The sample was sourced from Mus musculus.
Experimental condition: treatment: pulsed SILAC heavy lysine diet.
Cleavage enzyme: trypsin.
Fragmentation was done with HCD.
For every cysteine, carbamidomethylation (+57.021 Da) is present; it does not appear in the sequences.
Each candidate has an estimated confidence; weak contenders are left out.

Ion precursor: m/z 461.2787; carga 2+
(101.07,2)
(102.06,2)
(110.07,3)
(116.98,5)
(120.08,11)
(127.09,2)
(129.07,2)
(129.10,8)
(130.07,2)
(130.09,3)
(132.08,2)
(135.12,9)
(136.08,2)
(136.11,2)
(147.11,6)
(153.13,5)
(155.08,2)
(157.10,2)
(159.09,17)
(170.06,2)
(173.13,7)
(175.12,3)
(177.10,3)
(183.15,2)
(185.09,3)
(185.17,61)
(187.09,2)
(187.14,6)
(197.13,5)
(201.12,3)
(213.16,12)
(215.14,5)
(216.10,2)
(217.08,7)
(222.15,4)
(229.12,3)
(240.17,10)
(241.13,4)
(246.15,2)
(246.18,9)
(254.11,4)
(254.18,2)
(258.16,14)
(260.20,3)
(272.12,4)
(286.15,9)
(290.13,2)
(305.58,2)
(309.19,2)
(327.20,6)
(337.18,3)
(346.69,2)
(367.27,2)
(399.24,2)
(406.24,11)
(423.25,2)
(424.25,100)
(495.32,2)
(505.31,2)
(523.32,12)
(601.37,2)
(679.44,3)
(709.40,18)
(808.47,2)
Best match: LVWVPSSK[Label:13C(6)]
Match confidence: secure
Molecular formula: C38[13C]6H70N10O11; Calculated monoisotopic mass: 920.5427 Da; Precursor error: +0.2 ppm; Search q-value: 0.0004; From protein: Myosin-9 (Myh9, Q8VDD5); Protein positions: 31-38; Species: Mus musculus; Neutral mass: 920.543 Da; Residues the ladder does not order: none
What each peak is: 424.25 y4+, 185.17 a2+, 709.40 y6+, 159.09 imm(W), 258.16 VW-CO internal, 523.32 y5+, 213.16 b2+, 406.24 y4-H2O+, 240.17 y2+, 135.12 y1-H2O+, 286.15 VW internal, 327.20 y3+, 153.13 y1+, 197.13 VP internal, 254.11 PSS-H2O internal, 272.12 PSS internal, 222.15 y2-H2O+, 185.09 PS internal, 346.69 y6-NH3++, 309.19 y3-H2O+, 136.11 y1-NH3+, 399.24 b3+, 808.47 y7+, 505.31 y5-H2O+, 157.10 PS-CO internal